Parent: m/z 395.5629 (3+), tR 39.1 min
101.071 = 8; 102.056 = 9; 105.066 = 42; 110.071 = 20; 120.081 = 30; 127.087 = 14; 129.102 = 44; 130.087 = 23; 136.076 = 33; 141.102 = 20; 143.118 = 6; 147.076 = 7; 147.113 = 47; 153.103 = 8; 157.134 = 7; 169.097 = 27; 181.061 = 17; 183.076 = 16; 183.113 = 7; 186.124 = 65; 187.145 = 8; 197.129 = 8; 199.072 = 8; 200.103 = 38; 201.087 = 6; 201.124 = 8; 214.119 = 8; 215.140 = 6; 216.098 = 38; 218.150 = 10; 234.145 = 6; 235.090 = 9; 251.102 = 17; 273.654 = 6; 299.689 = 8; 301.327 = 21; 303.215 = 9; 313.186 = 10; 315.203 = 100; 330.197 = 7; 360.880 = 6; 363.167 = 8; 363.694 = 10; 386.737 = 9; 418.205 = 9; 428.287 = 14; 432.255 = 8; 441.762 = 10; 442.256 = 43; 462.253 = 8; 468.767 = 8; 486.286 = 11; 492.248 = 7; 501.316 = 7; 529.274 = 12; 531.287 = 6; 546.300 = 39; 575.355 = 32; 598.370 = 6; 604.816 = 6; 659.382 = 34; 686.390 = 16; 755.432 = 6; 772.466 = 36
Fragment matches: {"y_1 +K": 147.113, "y_2 +R": 303.215, "y_3 +E": 432.255, "y_4 +N": 546.300, "y_4++": 273.654, "y_5 +I": 659.382, "y_5++": 330.197, "y_6 +L": 772.466, "y_6++": 386.737, "y_8++ +AQ": 486.286, "b_2 +NV": 214.119, "y_1-H2O": 129.102, "y_1-NH3": 130.087, "y_4-NH3": 529.274, "y_6-NH3": 755.432, "y_7-H2O++": 441.762, "y_7-NH3++": 442.256, "a_2": 186.124, "internal-AQL": 313.186, "imm. Q": 101.071, "imm. E": 102.056}
Match: NVAQLINERK
Confidence in the match: firm
Next best: -
PTMs: none | Formula: C50H89N17O16 | Bond coverage: 7 of 9 | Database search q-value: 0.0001 | Protein match: Rho guanine nucleotide exchange factor 4 (Arhgef4, Q7TNR9) | Protein positions: 254-263 | Species: Mus musculus | Precursor neutral mass: 1183.667 Da
Likely also present: SQFLPAK/2 at m/z 395.73, with b_2 216.098, y_2 218.150, y_3 315.203, b_3 363.167, y_4 428.287, y_5 575.355

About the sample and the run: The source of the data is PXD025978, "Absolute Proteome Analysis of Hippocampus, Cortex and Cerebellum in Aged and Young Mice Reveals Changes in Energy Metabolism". Source species: Mus musculus. Sample conditions: strain: C57BL/10J; extract: SDS lysate, MED FASP LysC and trypsin digest. Enzyme: trypsin. Mass spectrometer: Q Exactive HF. Fragmentation method: HCD.